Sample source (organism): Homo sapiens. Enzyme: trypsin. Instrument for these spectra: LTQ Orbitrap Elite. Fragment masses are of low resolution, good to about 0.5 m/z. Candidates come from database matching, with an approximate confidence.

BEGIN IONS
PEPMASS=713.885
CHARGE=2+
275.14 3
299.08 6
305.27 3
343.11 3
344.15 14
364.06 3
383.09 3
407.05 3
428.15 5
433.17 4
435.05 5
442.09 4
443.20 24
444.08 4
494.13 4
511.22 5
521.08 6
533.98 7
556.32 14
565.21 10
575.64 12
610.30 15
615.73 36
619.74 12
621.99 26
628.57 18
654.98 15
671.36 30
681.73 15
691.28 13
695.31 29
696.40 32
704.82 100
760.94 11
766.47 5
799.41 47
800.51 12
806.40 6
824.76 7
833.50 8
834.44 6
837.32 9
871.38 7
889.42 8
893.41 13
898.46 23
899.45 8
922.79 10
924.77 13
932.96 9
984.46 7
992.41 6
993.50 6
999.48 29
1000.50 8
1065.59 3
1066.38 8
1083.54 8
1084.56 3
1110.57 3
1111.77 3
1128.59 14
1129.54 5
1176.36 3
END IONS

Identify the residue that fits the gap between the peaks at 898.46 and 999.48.
Measured gap 101.02 versus residue mass 101.05: a match to threonine (T).

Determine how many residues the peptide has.
12 residues in total.

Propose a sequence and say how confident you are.
IGQETVQDIVYR[Label:13C(6)] - 99%

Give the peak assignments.
b3 299.08, y2 344.15, b4 428.15, y3 443.20, y3 isotope 444.08, b5-H2O 511.22, y4 556.32, b6-H2O 610.30, y5 671.36, prec-H2O^2+ 704.82, y6 799.41, y6 isotope 800.51, b8 871.38, y7 898.46, y7 isotope 899.45, b9 984.46, y8 999.48, y8 isotope 1000.50, b10-H2O 1065.59, b10 1083.54, b10 isotope 1084.56, y9-H2O 1110.57, y9 1128.59, y9 isotope 1129.54

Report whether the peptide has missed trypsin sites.
Count: 0.

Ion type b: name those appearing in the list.
b3, b4, b8, b9 and b10.